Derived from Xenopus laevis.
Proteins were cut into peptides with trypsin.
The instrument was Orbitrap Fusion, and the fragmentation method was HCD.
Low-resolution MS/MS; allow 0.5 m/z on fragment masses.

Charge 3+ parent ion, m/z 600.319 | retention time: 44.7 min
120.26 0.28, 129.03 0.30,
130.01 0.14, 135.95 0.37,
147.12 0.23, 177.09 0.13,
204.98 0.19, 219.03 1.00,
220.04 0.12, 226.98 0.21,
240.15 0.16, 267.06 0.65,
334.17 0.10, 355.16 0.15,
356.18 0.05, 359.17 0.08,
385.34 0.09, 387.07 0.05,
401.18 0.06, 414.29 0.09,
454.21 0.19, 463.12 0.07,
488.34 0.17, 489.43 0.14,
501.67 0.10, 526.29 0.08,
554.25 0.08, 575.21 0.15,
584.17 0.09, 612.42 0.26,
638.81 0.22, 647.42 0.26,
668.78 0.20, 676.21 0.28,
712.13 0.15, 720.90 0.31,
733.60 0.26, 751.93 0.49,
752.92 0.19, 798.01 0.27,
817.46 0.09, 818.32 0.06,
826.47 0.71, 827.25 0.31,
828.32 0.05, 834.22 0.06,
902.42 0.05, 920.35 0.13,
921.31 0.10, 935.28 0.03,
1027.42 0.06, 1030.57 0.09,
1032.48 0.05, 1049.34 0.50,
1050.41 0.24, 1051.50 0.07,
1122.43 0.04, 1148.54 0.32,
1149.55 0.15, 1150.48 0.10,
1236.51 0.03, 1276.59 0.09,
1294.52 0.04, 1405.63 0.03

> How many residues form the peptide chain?
16 residues in total.

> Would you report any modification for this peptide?
Negative.

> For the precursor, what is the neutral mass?
The expression (m/z − 1.00728) × 3 evaluates to 1797.935 Da.

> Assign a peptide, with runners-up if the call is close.
FGEEIGRLQHASDLVK (prob. 99%)

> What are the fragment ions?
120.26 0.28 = none, 129.03 0.30 = y1-H2O,
130.01 0.14 = none, 135.95 0.37 = none,
147.12 0.23 = y1, 177.09 0.13 = a2,
204.98 0.19 = b2, 219.03 1.00 = none,
220.04 0.12 = none, 226.98 0.21 = none,
240.15 0.16 = none, 267.06 0.65 = none,
334.17 0.10 = b3, 355.16 0.15 = none,
356.18 0.05 = none, 359.17 0.08 = y3,
385.34 0.09 = y7++, 387.07 0.05 = none,
401.18 0.06 = none, 414.29 0.09 = none,
454.21 0.19 = none, 463.12 0.07 = b4,
488.34 0.17 = none, 489.43 0.14 = none,
501.67 0.10 = none, 526.29 0.08 = none,
554.25 0.08 = none, 575.21 0.15 = none,
584.17 0.09 = y10++ or b10++, 612.42 0.26 = y11++,
638.81 0.22 = none, 647.42 0.26 = none,
668.78 0.20 = y12++, 676.21 0.28 = none,
712.13 0.15 = b13-H2O++, 720.90 0.31 = b13++,
733.60 0.26 = y13++, 751.93 0.49 = none,
752.92 0.19 = none, 798.01 0.27 = y14++,
817.46 0.09 = y15-H2O++, 818.32 0.06 = none,
826.47 0.71 = y15++, 827.25 0.31 = none,
828.32 0.05 = none, 834.22 0.06 = none,
902.42 0.05 = b8, 920.35 0.13 = none,
921.31 0.10 = none, 935.28 0.03 = none,
1027.42 0.06 = none, 1030.57 0.09 = b9,
1032.48 0.05 = none, 1049.34 0.50 = none,
1050.41 0.24 = none, 1051.50 0.07 = none,
1122.43 0.04 = none, 1148.54 0.32 = none,
1149.55 0.15 = none, 1150.48 0.10 = none,
1236.51 0.03 = none, 1276.59 0.09 = none,
1294.52 0.04 = none, 1405.63 0.03 = none